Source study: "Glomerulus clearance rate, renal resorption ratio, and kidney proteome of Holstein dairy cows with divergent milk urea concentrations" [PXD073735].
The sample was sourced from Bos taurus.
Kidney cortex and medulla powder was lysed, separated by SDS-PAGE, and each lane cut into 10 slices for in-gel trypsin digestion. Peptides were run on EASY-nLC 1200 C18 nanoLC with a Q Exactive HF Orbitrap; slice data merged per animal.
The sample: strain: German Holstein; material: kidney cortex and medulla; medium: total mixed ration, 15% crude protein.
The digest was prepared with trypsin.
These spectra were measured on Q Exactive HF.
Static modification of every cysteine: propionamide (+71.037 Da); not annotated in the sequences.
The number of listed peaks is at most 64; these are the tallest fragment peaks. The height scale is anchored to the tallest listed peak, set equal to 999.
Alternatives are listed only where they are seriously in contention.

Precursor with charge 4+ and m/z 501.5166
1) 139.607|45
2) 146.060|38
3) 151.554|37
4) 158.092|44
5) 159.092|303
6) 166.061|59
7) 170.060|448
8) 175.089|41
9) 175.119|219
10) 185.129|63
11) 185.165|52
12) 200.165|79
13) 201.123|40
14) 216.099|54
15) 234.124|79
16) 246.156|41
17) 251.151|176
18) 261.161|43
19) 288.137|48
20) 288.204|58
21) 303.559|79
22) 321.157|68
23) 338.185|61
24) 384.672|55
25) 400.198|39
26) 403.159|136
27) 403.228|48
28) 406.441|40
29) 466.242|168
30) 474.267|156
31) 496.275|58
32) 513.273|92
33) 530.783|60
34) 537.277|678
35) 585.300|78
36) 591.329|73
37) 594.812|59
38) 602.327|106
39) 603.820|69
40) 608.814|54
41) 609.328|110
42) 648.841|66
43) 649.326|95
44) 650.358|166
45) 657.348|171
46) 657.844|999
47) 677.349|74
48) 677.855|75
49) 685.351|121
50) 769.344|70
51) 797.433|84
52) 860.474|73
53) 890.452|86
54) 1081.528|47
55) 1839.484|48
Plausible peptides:
1. IHKPDPW[Trp->Kynurenin]LSQFLAQYR: high
Modifications: oxidation to kynurenine on W7
Molecular formula: C94H139N25O24
Precursor mass error: -2.6 ppm
Share of listed intensity explained: 41%
Backbone bonds with an ion: 9 of 15
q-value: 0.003
Source protein: Peroxisomal bifunctional enzyme (EHHADH, A0AAA9SND8)
Matched peaks: 158.092: y1-NH3, 159.092: imm W, 175.119: y1, 251.151: b2, 321.157: y2-NH3, 338.185: y2, 466.242: y3, 496.275: b8^2, 513.273: b13^3, 530.783: b9-H2O^2, 537.277: y4, 591.329: b5, 594.812: b10-H2O^2, 603.820: b10^2, 649.326: y10-H2O^2, 650.358: y5, 677.349: b11^2, 677.855: b11^2 13C, 797.433: y6